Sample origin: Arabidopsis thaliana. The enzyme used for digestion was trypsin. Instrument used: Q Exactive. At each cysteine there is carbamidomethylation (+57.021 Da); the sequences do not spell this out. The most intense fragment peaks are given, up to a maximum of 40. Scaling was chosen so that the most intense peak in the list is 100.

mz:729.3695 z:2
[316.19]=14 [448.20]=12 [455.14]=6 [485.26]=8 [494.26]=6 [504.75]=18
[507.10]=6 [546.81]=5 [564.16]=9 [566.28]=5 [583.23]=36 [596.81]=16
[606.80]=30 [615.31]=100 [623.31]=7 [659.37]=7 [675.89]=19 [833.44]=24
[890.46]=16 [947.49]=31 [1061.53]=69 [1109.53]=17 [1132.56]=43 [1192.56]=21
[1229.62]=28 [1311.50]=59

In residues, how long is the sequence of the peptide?
Residue count: 14.

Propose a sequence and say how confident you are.
EVPANGGPLEEFAK
How sure: 99%

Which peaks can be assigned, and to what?
494.26 -> y4; 623.31 -> y5; 833.44 -> y7; 890.46 -> y8; 947.49 -> y9; 1061.53 -> y10; 1132.56 -> y11; 1229.62 -> y12; 615.31 -> y12 2+; 606.80 -> y12-NH3 2+